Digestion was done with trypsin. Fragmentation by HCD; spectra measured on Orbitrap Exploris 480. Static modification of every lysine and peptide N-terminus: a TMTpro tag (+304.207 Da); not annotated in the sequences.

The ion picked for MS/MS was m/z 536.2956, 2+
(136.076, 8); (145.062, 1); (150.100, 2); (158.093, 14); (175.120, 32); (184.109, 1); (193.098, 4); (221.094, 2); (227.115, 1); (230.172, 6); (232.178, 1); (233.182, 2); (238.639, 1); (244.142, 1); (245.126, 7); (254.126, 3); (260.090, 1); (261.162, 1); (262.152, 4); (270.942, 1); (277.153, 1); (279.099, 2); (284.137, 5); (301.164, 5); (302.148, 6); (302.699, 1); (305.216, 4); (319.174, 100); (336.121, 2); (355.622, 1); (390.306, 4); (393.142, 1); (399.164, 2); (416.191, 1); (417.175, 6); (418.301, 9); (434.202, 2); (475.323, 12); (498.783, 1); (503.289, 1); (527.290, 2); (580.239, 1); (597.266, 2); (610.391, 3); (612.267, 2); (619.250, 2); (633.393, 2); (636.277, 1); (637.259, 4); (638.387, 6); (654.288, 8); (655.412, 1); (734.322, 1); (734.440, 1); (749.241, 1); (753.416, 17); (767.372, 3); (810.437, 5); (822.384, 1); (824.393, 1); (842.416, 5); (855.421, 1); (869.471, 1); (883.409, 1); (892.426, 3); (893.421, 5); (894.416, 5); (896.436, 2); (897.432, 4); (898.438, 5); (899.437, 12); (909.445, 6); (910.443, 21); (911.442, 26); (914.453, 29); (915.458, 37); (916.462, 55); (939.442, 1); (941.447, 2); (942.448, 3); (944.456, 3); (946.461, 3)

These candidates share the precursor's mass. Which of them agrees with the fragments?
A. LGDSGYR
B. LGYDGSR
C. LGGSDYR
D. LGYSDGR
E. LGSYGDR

B, which is LGYDGSR.

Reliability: confident
Annotation: y1 +R 175.12 | y2 +S 262.15 | y3 +G 319.17 | y4 +D 434.20 | y5 +Y 597.27 | y6 +G 654.29 | b1 +L 418.30 | b2 +G 475.32 | b3 +Y 638.39 | b4 +D 753.42 | b5 +G 810.44 | y1-NH3 158.09 | y2-H2O 244.14 | y2-NH3 245.13 | y3-H2O 301.16 | y3-NH3 302.15 | y4-H2O 416.19 | y4-NH3 417.18 | y5-NH3 580.24 | y6-H2O 636.28 | y6-NH3 637.26 | a1 390.31 | a3 610.39 | parent-H2O++ 527.29 | int GS 145.06 | int GY-CO 193.10 | int GY 221.09 | int DGS 260.09 | int YD 279.10 | int GYD 336.12 | int GYDG 393.14 | imm Y 136.08 | intact tag 305.22